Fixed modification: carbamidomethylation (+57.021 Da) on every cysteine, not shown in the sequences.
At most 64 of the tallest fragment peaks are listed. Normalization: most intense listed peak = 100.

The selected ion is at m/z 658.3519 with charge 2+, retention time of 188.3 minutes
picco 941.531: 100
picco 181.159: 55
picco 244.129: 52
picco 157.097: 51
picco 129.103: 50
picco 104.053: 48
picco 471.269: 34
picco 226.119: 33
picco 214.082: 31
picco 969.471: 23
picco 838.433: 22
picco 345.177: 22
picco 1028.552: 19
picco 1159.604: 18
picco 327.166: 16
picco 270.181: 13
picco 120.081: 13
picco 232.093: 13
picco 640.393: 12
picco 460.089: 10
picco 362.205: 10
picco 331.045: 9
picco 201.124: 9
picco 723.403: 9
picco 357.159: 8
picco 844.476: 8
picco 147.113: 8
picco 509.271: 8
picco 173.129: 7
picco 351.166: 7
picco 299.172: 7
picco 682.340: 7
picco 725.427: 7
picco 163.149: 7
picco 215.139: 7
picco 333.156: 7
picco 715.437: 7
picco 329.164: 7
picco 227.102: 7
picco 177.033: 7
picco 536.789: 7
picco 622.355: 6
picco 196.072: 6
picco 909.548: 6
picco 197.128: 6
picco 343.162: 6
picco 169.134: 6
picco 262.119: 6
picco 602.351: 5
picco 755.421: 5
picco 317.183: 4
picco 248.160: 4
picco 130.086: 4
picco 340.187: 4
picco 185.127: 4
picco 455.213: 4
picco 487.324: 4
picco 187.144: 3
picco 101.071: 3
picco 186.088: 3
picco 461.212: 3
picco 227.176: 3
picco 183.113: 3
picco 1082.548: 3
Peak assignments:
| m/z | ion |
|---|---|
| 147.113 | y1 |
| 487.324 | y4 |
| 602.351 | y5 |
| 715.437 | y6 |
| 844.476 | y7 |
| 941.531 | y8 |
| 471.269 | y8^2 |
| 536.789 | y9^2 |
| 1159.604 | y10 |
| 157.097 | b1 |
| 244.129 | b2 |
| 130.086 | y1-NH3 |
| 226.119 | b2-H2O |
| 357.159 | b3-H2O |
| 129.103 | a1 |
| 227.102 | int. PE |
| 340.187 | int. PEI |
| 343.162 | int. DLN |
| 455.213 | int. PEID |
| 682.340 | int. PEIDLN |
| 104.053 | imm(M) |
Sequences that fit:
  [Carbamyl]-ISMPEIDLNLK: very strong
Modified residues: carbamylation on the N-terminus | Calculated mass: 1314.6853 Da | Error: +3.0 ppm | Explained intensity: 52% | Backbone bonds with an ion: 8 of 10

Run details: The sample derives from Homo sapiens. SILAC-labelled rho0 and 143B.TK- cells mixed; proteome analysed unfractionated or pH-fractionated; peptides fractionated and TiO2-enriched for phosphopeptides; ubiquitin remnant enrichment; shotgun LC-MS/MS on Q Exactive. The protease here was trypsin. Frag. method: HCD.